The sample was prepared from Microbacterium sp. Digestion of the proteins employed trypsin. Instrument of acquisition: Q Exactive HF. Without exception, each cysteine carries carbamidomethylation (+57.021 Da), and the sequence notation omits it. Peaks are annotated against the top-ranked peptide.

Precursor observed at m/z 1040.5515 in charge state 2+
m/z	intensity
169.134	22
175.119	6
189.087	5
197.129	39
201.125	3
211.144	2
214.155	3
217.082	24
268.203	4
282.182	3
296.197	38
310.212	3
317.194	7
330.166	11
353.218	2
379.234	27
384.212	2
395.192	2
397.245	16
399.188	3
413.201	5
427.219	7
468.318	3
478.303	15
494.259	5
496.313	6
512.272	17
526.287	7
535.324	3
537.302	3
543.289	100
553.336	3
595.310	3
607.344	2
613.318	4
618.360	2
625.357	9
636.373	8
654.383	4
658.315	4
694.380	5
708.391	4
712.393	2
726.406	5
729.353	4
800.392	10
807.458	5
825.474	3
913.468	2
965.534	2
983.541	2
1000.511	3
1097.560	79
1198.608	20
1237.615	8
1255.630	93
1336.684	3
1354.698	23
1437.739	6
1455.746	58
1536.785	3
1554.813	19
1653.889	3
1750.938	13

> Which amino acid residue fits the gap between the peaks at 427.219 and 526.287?
The separation is 99.068, consistent with valine (V) at residue mass 99.068.

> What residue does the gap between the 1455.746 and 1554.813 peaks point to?
The separation is 99.067, consistent with valine (V) at residue mass 99.068.

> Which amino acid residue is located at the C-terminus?
Arginine [R].

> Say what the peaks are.
175.119 is y1; 317.194 is y3; 543.289 is y5; 658.315 is y6; 729.353 is y7; 800.392 is y8; 913.468 is y9; 1000.511 is y10; 1097.560 is y11; 1198.608 is y12; 1255.630 is y13; 1354.698 is y14; 1455.746 is y15; 1554.813 is y16; 1653.889 is y17; 1750.938 is y18; 217.082 is b2; 330.166 is b3; 427.219 is b4; 526.287 is b5; 625.357 is b6; 726.406 is b7; 825.474 is b8; 983.541 is b10; 1237.615 is y13-H2O; 1336.684 is y14-H2O; 1437.739 is y15-H2O; 607.344 is b6-H2O; 708.391 is b7-H2O; 807.458 is b8-H2O; 965.534 is b10-H2O; 189.087 is a2; 169.134 is int PV-CO; 197.129 is int PV; 201.125 is int VT; 211.144 is int IP; 296.197 is int PVV; 310.212 is int IPV; 397.245 is int PVVT; 496.313 is int PVVTV; 553.336 is int PVVTVG

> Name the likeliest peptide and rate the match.
SEIPVVTVGTPSIAADPEAAR
Chance of being right: 0.99

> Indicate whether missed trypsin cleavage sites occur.
It has none.

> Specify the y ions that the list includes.
y1, y3, y5, y6, y7, y8, y9, y10, y11, y12, y13, y14, y15, y16, y17 and y18.

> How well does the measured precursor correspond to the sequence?
From the calculated m/z, 1040.5497, an error of +1.8 ppm follows.